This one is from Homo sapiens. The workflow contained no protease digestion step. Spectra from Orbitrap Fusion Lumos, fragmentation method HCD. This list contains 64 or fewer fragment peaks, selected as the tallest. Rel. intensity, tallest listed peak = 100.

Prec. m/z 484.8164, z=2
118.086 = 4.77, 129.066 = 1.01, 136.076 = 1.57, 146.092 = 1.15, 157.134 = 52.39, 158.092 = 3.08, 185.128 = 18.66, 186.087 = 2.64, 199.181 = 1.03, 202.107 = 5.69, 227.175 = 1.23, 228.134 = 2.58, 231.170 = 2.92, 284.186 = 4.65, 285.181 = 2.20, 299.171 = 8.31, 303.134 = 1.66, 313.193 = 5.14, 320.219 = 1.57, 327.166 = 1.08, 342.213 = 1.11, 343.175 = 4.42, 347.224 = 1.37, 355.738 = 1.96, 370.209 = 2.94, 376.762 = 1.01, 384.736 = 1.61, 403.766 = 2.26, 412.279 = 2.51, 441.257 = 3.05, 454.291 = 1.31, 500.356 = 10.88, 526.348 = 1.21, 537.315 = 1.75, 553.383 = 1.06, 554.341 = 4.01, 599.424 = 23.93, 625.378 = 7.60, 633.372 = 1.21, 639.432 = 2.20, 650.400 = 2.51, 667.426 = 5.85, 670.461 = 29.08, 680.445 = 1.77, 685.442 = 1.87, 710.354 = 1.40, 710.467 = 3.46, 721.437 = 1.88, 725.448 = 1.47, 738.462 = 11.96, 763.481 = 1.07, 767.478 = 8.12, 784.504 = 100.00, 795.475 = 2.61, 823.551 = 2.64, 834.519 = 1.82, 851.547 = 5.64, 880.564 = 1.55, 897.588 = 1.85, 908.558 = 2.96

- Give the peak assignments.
  118.086 [y1] | 231.170 [y2] | 500.356 [y4] | 599.424 [y5] | 670.461 [y6] | 784.504 [y7] | 897.588 [y8] | 185.128 [b2] | 299.171 [b3] | 370.209 [b4] | 625.378 [b6] | 313.193 [b6 2+] | 738.462 [b7] | 851.547 [b8] | 767.478 [y7-NH3] | 880.564 [y8-NH3] | 721.437 [b7-NH3] | 834.519 [b8-NH3] | 157.134 [a2] | 342.213 [a4] | 710.467 [a7] | 823.551 [a8] | 158.092 [internal-NA-CO] | 186.087 [internal-NA] | 199.181 [internal-LL-CO] | 227.175 [internal-LL] | 228.134 [internal-LN] | 441.257 [internal-NAVR]

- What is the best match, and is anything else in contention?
  ALNAVRLLV (99%)

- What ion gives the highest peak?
  The peak at m/z 784.504 belongs to y7, i.e. the last 7 residues (NAVRLLV), charge 1+.

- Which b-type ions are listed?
  b2, b3, b4, b6, b7 and b8.